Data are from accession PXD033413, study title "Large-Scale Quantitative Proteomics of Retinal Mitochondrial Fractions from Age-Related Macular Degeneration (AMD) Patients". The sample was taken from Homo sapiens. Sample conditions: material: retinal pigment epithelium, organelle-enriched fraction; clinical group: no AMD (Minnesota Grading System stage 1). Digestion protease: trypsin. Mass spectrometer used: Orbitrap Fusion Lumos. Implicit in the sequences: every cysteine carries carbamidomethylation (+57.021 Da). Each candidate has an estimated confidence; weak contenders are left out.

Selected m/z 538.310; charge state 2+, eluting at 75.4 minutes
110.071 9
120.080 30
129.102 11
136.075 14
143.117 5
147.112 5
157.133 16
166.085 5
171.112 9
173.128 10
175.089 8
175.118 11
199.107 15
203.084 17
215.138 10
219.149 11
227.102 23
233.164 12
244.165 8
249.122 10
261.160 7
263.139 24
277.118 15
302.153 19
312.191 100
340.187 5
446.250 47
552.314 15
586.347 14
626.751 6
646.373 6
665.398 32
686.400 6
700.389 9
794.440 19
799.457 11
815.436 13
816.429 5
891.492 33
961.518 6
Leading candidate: AIPEIYLTR
Confidence: 99%
Runners-up: none
Monoisotopic mass: 1074.6073 Da
Share of listed intensity explained: 30%
Cleavages seen: 5 of 8
Precursor neutral mass: 1074.605 Da
Order not fixed by the main ion series: A1-I2, Y6-T8
Labelled peaks: immonium Y (136.08); a2 (157.13); y1 (175.12); int(IPE) (340.19); y7++ (446.25); y4 (552.31); y5 (665.40); y6 (794.44); y7 (891.49)